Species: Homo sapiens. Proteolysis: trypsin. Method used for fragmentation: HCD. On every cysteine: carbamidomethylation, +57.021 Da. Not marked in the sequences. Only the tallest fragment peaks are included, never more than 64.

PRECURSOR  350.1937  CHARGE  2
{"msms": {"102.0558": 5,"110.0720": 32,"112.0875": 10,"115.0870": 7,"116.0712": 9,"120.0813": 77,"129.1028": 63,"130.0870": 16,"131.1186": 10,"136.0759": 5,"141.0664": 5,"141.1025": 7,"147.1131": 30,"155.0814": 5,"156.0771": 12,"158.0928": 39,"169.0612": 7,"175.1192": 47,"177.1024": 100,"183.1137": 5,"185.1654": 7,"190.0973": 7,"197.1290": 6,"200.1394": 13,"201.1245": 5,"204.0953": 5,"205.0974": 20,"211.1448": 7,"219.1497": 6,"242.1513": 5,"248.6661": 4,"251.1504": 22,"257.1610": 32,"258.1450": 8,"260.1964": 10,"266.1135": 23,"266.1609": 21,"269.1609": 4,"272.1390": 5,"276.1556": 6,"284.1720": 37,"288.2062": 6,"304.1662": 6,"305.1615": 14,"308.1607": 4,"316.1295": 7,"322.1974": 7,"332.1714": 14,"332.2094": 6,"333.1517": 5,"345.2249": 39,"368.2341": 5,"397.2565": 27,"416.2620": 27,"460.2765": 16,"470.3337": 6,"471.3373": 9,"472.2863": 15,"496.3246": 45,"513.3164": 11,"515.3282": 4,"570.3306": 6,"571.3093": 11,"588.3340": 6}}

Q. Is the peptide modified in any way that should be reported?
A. No modification to report.

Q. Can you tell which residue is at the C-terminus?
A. That is arginine (R).

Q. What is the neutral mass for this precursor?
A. Take the m/z, subtract 1.00728, multiply what remains by 2, and you get 698.373 Da.

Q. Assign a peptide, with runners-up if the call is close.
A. EGPAGLR, firm, 99%

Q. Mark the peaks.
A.
- a(1), 102.0558
- imm(R-NH3), 112.0875
- y(1)-NH3, 158.0928
- b(2)-H2O, 169.0612
- y(1), 175.1192
- int(AGL), 242.1513
- y(5)++, 257.1610
- b(3)-H2O, 266.1135
- y(2), 288.2062
- y(3), 345.2249
- y(4), 416.2620
- y(5), 513.3164
- y(6), 570.3306

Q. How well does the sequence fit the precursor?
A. By calculation the m/z is 350.1928, which means an error of +2.4 ppm.

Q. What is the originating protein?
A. Collagen alpha-3(V) chain (COL5A3, P25940), residues 970 to 976.

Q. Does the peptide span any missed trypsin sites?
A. Missed cleavages: none.